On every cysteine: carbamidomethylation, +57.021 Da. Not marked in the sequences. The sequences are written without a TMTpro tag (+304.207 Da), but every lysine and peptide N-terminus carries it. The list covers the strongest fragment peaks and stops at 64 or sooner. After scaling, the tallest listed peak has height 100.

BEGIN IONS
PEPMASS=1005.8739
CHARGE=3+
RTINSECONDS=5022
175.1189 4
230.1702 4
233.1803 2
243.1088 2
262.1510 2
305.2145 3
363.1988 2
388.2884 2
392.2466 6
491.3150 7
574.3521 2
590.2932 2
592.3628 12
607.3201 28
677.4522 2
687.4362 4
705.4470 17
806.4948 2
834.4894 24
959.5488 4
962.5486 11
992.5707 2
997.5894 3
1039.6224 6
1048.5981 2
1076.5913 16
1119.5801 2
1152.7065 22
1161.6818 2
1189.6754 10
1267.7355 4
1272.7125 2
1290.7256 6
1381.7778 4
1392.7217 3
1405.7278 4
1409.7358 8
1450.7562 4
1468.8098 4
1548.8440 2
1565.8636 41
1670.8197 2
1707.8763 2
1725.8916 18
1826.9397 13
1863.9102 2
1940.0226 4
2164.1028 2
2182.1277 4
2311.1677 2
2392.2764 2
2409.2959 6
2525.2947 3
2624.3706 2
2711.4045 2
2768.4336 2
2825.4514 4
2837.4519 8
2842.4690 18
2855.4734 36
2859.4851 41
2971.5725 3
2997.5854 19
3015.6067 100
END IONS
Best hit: SVTLEQNLTCPSNDLKPFTSR [99%]
Theoretical neutral mass: 3014.5992 Da
Mass error: +0.2 ppm
Intensity explained: 72%
Backbone bonds with an ion: 19 of 20
Organism: Rattus norvegicus
Observed mass: 3014.600 Da
Specificity: one end was not made by the enzyme
Order taken from the database: P17-F18
Peak labels:
| m/z | ion |
|---|---|
| 3015.6067 | precursor |
| 1565.8636 | y11 |
| 607.3201 | y5 |
| 834.4894 | b5 |
| 1152.7065 | y7 |
| 1725.8916 | y12 |
| 705.4470 | b4 |
| 1076.5913 | b7 |
| 1826.9397 | y13 |
| 592.3628 | b3 |
| 962.5486 | b6 |
| 1189.6754 | b8 |
| 491.3150 | b2 |
| 1290.7256 | b9 |
| 1039.6224 | y6 |
| 392.2466 | b1 |
| 2409.2959 | b16 |
| 1267.7355 | y8 |
| 687.4362 | b4-H2O |
| 1450.7562 | b10 |
| 1940.0226 | y14 |
| 959.5488 | int PSNDLK |
| 1381.7778 | y9 |
| 1468.8098 | y10 |
| 175.1189 | y1 |
| 2182.1277 | y16 |
| 305.2145 | intact tag |
| 2525.2947 | y19 |
| 2311.1677 | y17 |
| 1548.8440 | y11-NH3 |
| 1272.7125 | b9-H2O |
| 574.3521 | b3-H2O |
| 2164.1028 | y16-H2O |
| 262.1510 | y2 |
| 243.1088 | int QN |
| 2624.3706 | y20 |
| 363.1988 | y3 |
| 590.2932 | y5-NH3 |
| 677.4522 | a4 |
| 1048.5981 | a7 |
| 1863.9102 | b14 |
| 806.4948 | a5 |
| 2392.2764 | b16-NH3 |
| 1161.6818 | a8 |
| 1707.8763 | y12-H2O |

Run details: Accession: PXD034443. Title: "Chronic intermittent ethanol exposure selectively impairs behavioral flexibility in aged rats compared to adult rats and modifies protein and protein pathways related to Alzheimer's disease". The sample is from Rattus norvegicus. Sample conditions: material: hippocampus; time: young adult (8 weeks old at start); tmt mix: ethanol gavage and water gavage rats; fraction: 7. The digest was prepared with trypsin. Spectra were acquired on Q Exactive HF.